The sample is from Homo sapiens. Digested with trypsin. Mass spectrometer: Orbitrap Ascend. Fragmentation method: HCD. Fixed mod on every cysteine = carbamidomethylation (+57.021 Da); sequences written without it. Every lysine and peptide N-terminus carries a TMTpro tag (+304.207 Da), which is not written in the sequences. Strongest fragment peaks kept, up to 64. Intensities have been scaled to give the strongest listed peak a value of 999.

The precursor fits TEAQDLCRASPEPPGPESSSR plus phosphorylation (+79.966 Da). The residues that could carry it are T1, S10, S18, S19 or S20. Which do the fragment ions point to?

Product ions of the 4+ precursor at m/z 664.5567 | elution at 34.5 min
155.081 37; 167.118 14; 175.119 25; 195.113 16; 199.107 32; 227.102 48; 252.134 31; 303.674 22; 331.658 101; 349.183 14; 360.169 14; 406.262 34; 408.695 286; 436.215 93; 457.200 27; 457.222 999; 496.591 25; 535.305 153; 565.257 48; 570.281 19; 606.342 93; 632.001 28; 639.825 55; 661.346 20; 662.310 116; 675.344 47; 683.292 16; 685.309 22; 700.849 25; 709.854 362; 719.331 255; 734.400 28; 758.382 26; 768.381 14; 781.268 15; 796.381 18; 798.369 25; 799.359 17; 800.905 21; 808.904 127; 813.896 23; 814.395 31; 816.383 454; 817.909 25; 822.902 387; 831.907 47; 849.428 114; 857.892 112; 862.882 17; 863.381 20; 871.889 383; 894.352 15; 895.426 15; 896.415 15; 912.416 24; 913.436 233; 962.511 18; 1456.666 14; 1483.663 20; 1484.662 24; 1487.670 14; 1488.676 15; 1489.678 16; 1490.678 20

When tested against y9++ at 457.222, y8+ at 816.383 and b12++ at 871.889, the placement at S10 holds and the placement at S18 does not. Putting the modification on S10 matches b2+ at 535.305, b3+ at 606.342 and b5+ at 849.428; putting it on T1 does not. y9++ at 457.222, y8+ at 816.383 and b12++ at 871.889 will fit S10 but will not fit S19. Position of the modification: S10. Written out: TEAQDLCRAS[Phospho]PEPPGPESSSR.

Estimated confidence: almost certain
Fragment matches: y9++ (457.22) | y8+ (816.38) | b12-H3PO4++ (822.90) | b12++ (871.89) | b10-H3PO4++ (709.85) | y8++ (408.70) | y7+ (719.33) | y9+ (913.44) | b2+ (535.31) | y6+ (662.31) | b5+ (849.43) | y6++ (331.66) | y4+ (436.22) | b3+ (606.34) | b8++ (639.83) | y5+ (565.26) | int. PE (227.10) | b9++ (675.34) | int. PG (155.08) | b1+ (406.26) | int. PE-CO (199.11) | int. PPG (252.13) | b4+ (734.40) | b11-H3PO4++ (758.38) | y1+ (175.12) | y8-H2O+ (798.37) | y17-H3PO4++ (912.42) | b12-NH3++ (863.38) | b6+ (962.51) | y8-NH3+ (799.36) | b12-H2O++ (862.88) | int. PP (195.11) | y9-NH3+ (896.42) | y9-H2O+ (895.43) | y7++ (360.17) | int. PP-CO (167.12) | y3+ (349.18)